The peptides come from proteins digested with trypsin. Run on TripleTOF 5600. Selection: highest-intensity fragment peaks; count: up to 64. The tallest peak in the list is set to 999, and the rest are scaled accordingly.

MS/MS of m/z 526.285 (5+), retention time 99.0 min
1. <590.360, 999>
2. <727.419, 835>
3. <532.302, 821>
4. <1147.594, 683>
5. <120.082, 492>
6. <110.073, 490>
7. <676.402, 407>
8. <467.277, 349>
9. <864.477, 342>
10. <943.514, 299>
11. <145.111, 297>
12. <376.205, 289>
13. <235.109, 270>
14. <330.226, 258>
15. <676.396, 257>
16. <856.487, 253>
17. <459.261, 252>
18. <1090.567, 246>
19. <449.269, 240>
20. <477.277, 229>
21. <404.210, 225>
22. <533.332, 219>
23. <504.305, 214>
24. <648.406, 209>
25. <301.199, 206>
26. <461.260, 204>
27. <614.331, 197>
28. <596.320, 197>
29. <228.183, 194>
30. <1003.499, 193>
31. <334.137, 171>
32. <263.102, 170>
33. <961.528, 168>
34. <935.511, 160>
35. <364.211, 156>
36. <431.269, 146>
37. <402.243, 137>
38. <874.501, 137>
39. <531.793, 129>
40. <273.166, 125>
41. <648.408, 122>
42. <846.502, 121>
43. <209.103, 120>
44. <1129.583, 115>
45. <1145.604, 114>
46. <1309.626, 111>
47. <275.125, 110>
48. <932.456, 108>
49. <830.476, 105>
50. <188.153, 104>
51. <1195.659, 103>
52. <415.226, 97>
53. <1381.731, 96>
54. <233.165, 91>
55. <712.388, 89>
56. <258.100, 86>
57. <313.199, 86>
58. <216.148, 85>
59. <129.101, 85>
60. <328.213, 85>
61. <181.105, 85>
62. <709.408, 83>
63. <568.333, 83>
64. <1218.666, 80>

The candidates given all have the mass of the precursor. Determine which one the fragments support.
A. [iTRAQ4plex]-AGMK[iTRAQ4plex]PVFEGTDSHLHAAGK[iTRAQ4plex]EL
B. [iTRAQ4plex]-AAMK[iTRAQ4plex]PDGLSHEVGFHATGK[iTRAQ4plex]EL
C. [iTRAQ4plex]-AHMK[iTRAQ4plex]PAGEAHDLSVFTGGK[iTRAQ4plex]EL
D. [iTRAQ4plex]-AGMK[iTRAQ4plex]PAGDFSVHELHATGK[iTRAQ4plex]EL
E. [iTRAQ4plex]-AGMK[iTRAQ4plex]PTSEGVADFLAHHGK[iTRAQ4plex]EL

E = [iTRAQ4plex]-AGMK[iTRAQ4plex]PTSEGVADFLAHHGK[iTRAQ4plex]EL.

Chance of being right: 99%
Assignments: 110.073 -> imm H, 120.082 -> imm F, 188.153 -> a1, 209.103 -> internal AH, 216.148 -> b1, 263.102 -> internal DF, 273.166 -> b2, 275.125 -> internal HH, 330.226 -> internal GK[iTRAQ4plex], 334.137 -> internal ADF, 364.211 -> y5^2, 376.205 -> a3, 402.243 -> internal K[iTRAQ4plex]E, 404.210 -> b3, 459.261 -> y7-H2O^2, 533.332 -> y3, 590.360 -> y4, 596.320 -> internal HGK[iTRAQ4plex]E, 648.408 -> a4, 676.402 -> b4, 709.408 -> y5-H2O, 727.419 -> y5, 846.502 -> a6, 856.487 -> b6-H2O, 864.477 -> y6, 874.501 -> b6, 935.511 -> y7, 943.514 -> b7-H2O, 961.528 -> b7, 1090.567 -> b8, 1129.583 -> b9-H2O, 1147.594 -> b9, 1195.659 -> y9, 1381.731 -> y11